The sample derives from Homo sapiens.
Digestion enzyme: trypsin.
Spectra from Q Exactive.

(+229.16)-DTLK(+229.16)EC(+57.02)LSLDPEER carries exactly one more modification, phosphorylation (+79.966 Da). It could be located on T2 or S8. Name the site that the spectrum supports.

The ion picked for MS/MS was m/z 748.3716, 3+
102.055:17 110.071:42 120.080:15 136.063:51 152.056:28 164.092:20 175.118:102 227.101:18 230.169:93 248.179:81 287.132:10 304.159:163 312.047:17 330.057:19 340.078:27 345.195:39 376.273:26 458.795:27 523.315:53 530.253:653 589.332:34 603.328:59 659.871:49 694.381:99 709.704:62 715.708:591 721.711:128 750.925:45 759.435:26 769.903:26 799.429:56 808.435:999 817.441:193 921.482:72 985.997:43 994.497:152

Localization to S8 is in line with b5^2+ at 523.315, b6^2+ at 603.328 and b7^2+ at 659.871; localization to T2 is not. With the modification at S8, the peptide reads (+229.16)-DTLK(+229.16)EC(+57.02)LS(+79.97)LDPEER.

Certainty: 99%
Explained peaks: [(808.44, "b10-H3PO4^2+"), (530.25, "y4"), (715.71, "parent-H3PO4^3+"), (304.16, "y2"), (175.12, "y1"), (694.38, "b8-H3PO4^2+"), (230.17, "intact tag"), (921.48, "b12-H3PO4^2+"), (603.33, "b6^2+"), (523.32, "b5^2+"), (659.87, "b7^2+"), (750.93, "b9-H3PO4^2+"), (986.00, "b13-H3PO4^2+"), (345.20, "b1"), (458.80, "b4^2+"), (227.10, "PE internal"), (102.06, "imm. E"), (287.13, "y2-NH3")]